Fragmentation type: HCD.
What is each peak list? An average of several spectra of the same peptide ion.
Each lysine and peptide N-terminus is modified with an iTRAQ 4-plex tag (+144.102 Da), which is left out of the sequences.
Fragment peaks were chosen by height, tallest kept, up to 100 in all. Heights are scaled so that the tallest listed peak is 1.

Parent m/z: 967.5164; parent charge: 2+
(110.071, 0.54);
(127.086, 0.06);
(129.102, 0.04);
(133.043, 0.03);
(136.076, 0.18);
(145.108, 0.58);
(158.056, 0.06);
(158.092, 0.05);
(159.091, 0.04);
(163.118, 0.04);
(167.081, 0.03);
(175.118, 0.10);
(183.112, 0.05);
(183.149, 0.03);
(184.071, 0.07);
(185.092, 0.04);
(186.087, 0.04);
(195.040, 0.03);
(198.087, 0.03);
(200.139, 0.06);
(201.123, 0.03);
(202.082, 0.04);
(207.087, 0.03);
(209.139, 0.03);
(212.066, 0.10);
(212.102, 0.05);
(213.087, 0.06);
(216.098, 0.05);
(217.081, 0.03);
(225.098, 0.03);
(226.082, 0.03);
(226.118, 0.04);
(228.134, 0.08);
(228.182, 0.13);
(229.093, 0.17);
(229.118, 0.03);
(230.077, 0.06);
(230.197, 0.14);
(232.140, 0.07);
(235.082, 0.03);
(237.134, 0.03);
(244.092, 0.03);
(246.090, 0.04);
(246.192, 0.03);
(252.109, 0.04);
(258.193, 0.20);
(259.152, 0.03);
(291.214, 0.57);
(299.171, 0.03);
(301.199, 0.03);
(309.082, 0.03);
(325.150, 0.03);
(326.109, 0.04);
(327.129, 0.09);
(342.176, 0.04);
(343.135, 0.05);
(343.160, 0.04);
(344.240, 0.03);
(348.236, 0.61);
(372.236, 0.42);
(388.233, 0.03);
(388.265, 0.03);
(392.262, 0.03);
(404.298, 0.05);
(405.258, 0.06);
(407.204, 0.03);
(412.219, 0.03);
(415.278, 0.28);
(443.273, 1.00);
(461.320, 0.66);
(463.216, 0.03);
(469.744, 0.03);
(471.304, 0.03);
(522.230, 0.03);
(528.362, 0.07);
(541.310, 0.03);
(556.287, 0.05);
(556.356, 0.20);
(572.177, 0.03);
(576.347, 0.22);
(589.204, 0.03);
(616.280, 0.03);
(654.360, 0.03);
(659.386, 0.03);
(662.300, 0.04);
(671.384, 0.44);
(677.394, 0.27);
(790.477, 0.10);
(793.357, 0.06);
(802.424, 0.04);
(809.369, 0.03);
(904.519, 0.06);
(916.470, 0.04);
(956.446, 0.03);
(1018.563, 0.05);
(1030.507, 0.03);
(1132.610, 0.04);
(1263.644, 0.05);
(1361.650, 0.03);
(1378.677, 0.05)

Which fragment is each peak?
291.214 -> y_1+ +K | 348.236 -> y_2+ +G | 461.320 -> y_3+ +L | 576.347 -> y_4+ +D | 677.394 -> y_5+ +T | 790.477 -> y_6+ +L | 904.519 -> y_7+ +N | 1018.563 -> y_8+ +N | 1132.610 -> y_9+ +N | 1263.644 -> y_10+ +M | 1378.677 -> y_11+ +D | 258.193 -> b_1+ +I | 372.236 -> b_2+ +N | 443.273 -> b_3+ +A | 556.356 -> b_4+ +I | 671.384 -> b_5+ +D | 802.424 -> b_6+ +M | 916.470 -> b_7+ +N | 1030.507 -> b_8+ +N | 659.386 -> y_5-H2O+ | 1361.650 -> y_11-NH3+ | 654.360 -> b_5-NH3+ | 230.197 -> a_1+ | 344.240 -> a_2+ | 415.278 -> a_3+ | 528.362 -> a_4+ | 158.092 -> internal NA-CO | 186.087 -> internal NA | 200.139 -> internal NL-CO | 201.123 -> internal ID-CO | 217.081 -> internal TD | 228.134 -> internal NL | 229.093 -> internal NN | 229.118 -> internal ID | 246.090 -> internal MN | 299.171 -> internal NAI | 342.176 -> internal NNL | 343.135 -> internal NNN | 145.108 -> tag ion

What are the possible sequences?
INAIDMNNNLTDLGK (prob. 99%)